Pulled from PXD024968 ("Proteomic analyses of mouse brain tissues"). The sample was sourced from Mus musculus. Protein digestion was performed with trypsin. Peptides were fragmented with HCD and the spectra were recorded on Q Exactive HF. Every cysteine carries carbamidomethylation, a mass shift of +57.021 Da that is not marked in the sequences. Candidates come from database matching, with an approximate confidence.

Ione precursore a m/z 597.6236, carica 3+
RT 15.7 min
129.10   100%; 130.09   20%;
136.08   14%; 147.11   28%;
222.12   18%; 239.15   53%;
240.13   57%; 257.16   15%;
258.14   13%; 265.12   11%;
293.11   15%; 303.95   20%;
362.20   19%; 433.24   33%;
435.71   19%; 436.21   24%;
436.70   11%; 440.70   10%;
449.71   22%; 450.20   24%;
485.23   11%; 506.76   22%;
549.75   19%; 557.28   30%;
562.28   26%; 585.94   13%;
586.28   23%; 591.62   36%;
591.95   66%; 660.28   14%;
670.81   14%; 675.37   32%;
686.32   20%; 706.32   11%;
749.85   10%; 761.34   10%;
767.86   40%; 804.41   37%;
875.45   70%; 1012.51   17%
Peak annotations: y1 at 147.11, y3 at 362.20, y4 at 433.24, y5 at 562.28, y6 at 675.37, y7 at 804.41, y8 at 875.45, y9 at 1012.51, y9++ at 506.76, y10++ at 557.28, y12++ at 686.32, y13++ at 767.86, b2 at 257.16, y1-H2O at 129.10, y1-NH3 at 130.09, y2-NH3 at 258.14, b2-H2O at 239.15, b2-NH3 at 240.13, b6-H2O at 761.34, b7-H2O++ at 449.71, b7-NH3++ at 450.20, b8-H2O++ at 485.23, b9-H2O++ at 549.75, b11-H2O++ at 670.81, b12-H2O++ at 706.32, b13-H2O++ at 749.85, prec-H2O+++ at 591.62, prec-NH3+++ at 591.95, int. YE-CO at 265.12, int. YE at 293.11, imm(Y) at 136.08
Peptide: QKYEETHAELEASQK
Chance of being right: 0.99
Not ruled out: n/a
Modifications: none | Molecular formula: C76H119N21O29 | Theoretical neutral mass: 1789.8483 Da | Explained intensity: 86% | Cleavages seen: 11 of 14 | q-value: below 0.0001 | Precursor neutral mass: 1789.849 Da